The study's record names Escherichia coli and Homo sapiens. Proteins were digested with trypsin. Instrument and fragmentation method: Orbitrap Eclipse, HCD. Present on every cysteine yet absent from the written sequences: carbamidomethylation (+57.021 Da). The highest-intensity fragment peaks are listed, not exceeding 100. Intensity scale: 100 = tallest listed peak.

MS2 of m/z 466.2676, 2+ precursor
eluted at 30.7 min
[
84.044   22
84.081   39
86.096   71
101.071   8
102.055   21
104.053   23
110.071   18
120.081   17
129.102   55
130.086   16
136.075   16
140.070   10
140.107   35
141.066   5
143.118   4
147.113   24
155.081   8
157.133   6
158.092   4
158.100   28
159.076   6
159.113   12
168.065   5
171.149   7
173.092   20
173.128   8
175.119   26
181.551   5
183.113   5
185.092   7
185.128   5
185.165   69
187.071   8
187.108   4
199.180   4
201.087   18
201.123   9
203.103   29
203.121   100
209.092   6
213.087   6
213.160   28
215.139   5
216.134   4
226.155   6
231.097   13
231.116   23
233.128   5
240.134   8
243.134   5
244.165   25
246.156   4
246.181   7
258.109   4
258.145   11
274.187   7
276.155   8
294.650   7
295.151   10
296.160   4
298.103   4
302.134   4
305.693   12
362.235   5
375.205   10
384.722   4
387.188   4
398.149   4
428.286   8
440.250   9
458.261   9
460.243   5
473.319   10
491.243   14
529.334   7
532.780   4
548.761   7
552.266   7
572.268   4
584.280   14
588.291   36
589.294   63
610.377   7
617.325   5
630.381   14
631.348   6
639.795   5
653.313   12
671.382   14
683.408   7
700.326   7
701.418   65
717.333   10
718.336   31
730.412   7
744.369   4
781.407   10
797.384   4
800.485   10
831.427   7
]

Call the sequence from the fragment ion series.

Since the precursor at m/z 466.2676 has charge 2+, its neutral mass is 930.521 Da.

y series | from C-terminus | start H2O + H+ (19.018):
y1 147.113: +128.095 = K
y2 244.165: +97.052 = P
y? 428.286: +184.121 = a gap that could be A + L/I
y? 529.334: +101.048 = T
y? 630.381: +101.047 = T
y? 701.418: +71.037 = A
y? 800.485: +99.067 = V
Delta mass, final y ion to intact peptide (MH+): 131.04 = M

That gives MVATT[184.121]PK; these steps do not settle the rest.

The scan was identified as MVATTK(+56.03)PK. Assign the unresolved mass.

184.121 Da is K(+56.03), whose residues add up to 184.121.
Its calculated mass is 930.521 Da, and the precursor gives 930.521.

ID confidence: 0.90
Fragment annotation:
mz,ion
84.081,imm. K-NH3
104.053,imm. M
129.102,y1-H2O
130.086,y1-NH3
147.113,y1
203.121,a2
226.155,y2-H2O
231.116,b2
244.165,y2
428.286,y3
458.261,internal ATTK(+56.03)
529.334,y4
630.381,y5
683.408,y6-H2O
701.418,y6
800.485,y7